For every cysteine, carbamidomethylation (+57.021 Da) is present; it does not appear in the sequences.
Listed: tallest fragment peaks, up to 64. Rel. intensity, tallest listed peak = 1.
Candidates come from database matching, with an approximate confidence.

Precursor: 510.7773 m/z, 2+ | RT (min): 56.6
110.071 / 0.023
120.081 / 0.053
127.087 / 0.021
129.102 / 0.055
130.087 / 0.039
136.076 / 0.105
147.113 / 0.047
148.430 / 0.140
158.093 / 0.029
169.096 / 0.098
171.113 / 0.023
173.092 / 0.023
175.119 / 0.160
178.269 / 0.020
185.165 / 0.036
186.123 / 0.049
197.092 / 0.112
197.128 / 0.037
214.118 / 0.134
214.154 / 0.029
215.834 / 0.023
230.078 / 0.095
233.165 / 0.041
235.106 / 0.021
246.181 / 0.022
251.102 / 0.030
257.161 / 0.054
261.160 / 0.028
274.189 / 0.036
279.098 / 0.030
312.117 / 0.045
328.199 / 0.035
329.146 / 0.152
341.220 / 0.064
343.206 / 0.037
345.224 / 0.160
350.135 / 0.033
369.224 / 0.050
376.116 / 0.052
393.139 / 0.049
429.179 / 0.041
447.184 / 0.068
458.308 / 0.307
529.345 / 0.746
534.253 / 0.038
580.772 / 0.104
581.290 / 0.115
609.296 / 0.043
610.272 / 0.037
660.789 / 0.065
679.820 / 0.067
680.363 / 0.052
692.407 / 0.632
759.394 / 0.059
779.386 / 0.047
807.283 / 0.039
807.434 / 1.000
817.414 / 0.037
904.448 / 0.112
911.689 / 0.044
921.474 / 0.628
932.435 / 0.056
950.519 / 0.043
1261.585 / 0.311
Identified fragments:
175.12: y1
274.19: y2
345.22: y3
458.31: y4
529.35: y5
692.41: y6
807.43: y7
921.47: y8
214.12: b2
329.15: b3
158.09: y1-NH3
257.16: y2-NH3
328.20: y3-NH3
904.45: y8-NH3
197.09: b2-NH3
312.12: b3-NH3
186.12: a2
171.11: internal-AV
230.08: internal-ND
235.11: internal-YA
251.10: internal-DY-CO
279.10: internal-DY
350.14: internal-DYA
393.14: internal-NDY
136.08: immonium Y
What it could be:
- VNDYALAVR, probability 0.99
PTMs: none | Calculated mass: 1019.5400 Da | Precursor mass error: +0.1 ppm | Measured neutral mass: 1019.540 Da | Order not fixed by the main ion series: none

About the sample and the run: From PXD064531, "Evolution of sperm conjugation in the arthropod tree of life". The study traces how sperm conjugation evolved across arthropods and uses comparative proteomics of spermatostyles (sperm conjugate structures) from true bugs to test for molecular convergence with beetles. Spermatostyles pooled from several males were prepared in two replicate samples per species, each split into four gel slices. The sample: organism: Lepyronia quadrangularis; material: spermatostyles (pooled from several males); extract: SDS-PAGE gel slice, in-gel tryptic digest; fraction: gel slice 4. Digest: trypsin. MS instrument: Orbitrap Fusion Lumos.